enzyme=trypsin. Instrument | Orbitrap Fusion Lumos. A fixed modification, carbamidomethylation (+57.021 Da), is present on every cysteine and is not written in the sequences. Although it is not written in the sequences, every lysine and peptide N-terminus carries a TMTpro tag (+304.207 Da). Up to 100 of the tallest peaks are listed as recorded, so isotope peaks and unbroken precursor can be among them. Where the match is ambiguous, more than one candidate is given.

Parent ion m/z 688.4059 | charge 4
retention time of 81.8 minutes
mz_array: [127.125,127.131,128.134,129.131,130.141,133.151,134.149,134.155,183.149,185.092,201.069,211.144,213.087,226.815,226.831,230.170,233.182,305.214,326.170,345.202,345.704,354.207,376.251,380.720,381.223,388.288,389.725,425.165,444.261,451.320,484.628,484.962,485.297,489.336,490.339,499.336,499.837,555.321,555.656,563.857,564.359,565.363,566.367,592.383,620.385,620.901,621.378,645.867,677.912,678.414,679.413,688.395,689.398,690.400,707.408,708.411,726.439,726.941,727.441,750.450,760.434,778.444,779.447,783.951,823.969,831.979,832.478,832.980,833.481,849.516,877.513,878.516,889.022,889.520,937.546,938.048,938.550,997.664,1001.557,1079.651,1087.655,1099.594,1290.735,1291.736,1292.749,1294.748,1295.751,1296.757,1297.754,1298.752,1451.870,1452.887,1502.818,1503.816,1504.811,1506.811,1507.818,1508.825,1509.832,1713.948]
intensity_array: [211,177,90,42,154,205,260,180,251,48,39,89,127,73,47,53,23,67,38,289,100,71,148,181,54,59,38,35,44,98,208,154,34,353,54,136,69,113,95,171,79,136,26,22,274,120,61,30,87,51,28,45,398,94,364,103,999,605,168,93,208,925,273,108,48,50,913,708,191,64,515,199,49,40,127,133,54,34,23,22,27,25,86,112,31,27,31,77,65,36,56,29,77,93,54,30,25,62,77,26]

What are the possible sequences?
ALMSAVPIPDPDLEKNK
Confidence: 0.99

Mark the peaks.
y7²⁺ = 726.439; b5 = 778.444; y9²⁺ = 832.478; y9²⁺+i = 832.980; y7²⁺+i = 726.941; b6 = 877.513; b4 = 707.408; b2 = 489.336; b5+i = 779.447; reporter = 134.149; internal PI-CO = 183.149; reporter = 127.125; y7³⁺ = 484.628; b5-H2O = 760.434; reporter = 133.151; b6+i = 878.516; y9²⁺+2i = 833.481; reporter = 134.155; reporter = 127.131; y4²⁺ = 563.857; y7²⁺+2i = 727.441; reporter = 130.141; y7³⁺+i = 484.962; b1 = 376.251; y3²⁺ = 499.336; y2 = 565.363; y11²⁺+i = 938.048; y11²⁺ = 937.546; internal PD = 213.087; y9³⁺ = 555.321; y8²⁺ = 783.951; b4+i = 708.411; y1 = 451.320; y9³⁺+i = 555.656; a5 = 750.450; reporter = 128.134; internal PI = 211.144; y6²⁺ = 677.912; y4²⁺+i = 564.359; y3²⁺+i = 499.837; cleaved tag = 305.214; a6 = 849.516; y7 = 1451.870; y11²⁺+2i = 938.550; b2+i = 490.339; y6²⁺+i = 678.414; y10²⁺ = 889.022; internal PD-CO = 185.092; y9-NH3²⁺ = 823.969; reporter = 129.131; y10²⁺+i = 889.520; internal IPD = 326.170; internal PDPD = 425.165; y3 = 997.664; y7³⁺+2i = 485.297; a4 = 679.413; b8 = 1087.655; y2+i = 566.367; internal PDLEKN = 1001.557; a3 = 592.383

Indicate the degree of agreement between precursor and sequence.
That is an error of +2.7 ppm, since the calculated m/z is 688.4040.

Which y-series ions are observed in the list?
y1, y2, y3, y4, y6, y7, y8, y9, y10 and y11.

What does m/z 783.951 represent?
The peak at m/z 783.951 is y8²⁺: the last 8 residues (DPDLEKNK), charge 2+.

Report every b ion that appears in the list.
b1, b2, b4, b5, b6 and b8.